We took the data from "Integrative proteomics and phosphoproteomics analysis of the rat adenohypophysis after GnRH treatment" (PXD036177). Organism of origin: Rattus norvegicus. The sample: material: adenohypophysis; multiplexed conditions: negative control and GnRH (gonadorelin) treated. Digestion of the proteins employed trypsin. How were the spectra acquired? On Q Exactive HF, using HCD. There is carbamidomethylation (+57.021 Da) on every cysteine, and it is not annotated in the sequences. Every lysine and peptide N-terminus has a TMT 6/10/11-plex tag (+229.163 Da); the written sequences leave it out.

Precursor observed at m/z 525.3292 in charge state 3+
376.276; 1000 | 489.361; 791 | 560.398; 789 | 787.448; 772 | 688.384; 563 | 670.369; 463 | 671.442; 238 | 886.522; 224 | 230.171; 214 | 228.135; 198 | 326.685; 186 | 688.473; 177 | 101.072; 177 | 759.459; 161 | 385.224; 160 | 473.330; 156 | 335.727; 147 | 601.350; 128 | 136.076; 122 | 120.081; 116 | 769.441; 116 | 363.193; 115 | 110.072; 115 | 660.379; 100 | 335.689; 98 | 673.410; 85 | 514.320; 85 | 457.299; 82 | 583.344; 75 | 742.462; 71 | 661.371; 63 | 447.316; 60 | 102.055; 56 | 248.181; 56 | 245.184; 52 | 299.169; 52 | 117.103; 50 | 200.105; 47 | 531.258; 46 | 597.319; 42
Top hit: GGLGSSVVQALK
Reliability: firm
Chemical formula: C64[13C]8H126N16[15N]2O20
Theoretical neutral mass: 1572.9605 Da
Precursor error: +3.4 ppm
Bonds covered: 9 of 11
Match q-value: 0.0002
From protein: Interferon gamma inducible protein, isoform CRA_a (Ifi47, A6HDU9)
Ions assigned:
mz,ion
101.072,imm. Q
200.105,int. QA
228.135,int. VQ
230.171,cleaved tag
245.184,y2²⁺
376.276,y1
457.299,b3
489.361,y2
514.320,b4
560.398,y3
583.344,b5-H2O
601.350,b5
670.369,b6-H2O
688.384,b6
759.459,a7
769.441,b7-H2O
787.448,b7
886.522,b8